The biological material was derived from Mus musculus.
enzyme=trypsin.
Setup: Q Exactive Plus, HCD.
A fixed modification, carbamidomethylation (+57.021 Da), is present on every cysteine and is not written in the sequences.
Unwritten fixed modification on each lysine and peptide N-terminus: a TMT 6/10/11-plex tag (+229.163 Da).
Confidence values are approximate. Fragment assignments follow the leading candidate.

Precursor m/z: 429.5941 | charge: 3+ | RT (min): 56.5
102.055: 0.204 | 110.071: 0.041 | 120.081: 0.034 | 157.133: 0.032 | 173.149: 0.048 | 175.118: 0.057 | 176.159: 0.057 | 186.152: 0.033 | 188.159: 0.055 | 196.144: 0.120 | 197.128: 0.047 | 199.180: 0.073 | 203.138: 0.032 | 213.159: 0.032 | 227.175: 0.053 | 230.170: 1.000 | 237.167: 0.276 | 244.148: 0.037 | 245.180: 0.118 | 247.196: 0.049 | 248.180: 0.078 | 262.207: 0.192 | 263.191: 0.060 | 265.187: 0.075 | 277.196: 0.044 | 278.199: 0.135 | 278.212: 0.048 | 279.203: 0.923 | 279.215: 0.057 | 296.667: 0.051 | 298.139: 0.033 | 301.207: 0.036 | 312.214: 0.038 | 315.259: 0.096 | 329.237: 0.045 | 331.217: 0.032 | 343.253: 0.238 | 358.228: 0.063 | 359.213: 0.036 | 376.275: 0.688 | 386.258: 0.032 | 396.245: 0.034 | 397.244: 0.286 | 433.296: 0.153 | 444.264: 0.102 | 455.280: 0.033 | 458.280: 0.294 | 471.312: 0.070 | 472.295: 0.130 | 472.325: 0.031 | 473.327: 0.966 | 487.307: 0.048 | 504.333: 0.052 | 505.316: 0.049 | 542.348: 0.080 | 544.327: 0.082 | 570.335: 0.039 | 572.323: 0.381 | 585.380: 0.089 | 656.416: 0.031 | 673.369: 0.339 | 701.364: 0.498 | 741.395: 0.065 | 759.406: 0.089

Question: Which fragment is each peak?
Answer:
- 376.275: y1 +K
- 473.327: y2 +P
- 237.167: y2++
- 358.228: y4++ +EL
- 343.253: b1 +L
- 458.280: b2 +D
- 572.323: b3 +N
- 701.364: b4 +E
- 315.259: a1
- 544.327: a3
- 673.369: a4
- 102.055: immonium E
- 230.170: tag ion

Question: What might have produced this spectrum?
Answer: LDNELPK [98%]

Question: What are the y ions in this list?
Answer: y1, y2 and y4.